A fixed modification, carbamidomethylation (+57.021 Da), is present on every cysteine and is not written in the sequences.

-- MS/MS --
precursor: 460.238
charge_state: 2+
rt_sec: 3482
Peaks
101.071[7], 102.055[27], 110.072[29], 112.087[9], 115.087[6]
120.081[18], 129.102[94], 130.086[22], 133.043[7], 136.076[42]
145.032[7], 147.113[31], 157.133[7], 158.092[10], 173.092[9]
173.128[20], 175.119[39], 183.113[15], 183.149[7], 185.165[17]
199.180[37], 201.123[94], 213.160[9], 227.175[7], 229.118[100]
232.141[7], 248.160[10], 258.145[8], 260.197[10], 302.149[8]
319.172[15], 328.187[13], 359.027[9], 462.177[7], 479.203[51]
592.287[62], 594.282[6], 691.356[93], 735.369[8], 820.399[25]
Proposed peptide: VEVLCSGR
Certainty: almost certain
Formula: C37H66N12O13S | Matched intensity: 59%
Ion assignments: y1 175.119, y2 232.141, y3 319.172, y4 479.203, y5 592.287, y6 691.356, y7 820.399, b2 229.118, b3 328.187, y1-17 158.092, y3-17 302.149, y4-17 462.177, a2 201.123, internal-VL-28 185.165, internal-VL 213.160, imm. E 102.055, imm. R-17 112.087, imm. C(cam) 133.043

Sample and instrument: Sample organism: Homo sapiens. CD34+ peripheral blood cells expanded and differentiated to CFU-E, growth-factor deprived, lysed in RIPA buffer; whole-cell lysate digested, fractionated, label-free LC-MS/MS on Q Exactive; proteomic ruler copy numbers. Sample details: strain: primary erythroid progenitor (CFU-E) cells; material: whole cell lysate; clinical group: healthy donor; treatment: unstimulated, growth factor deprived; method: label-free LC-MS/MS, Q Exactive. For digestion, trypsin was used. Fragmented using HCD.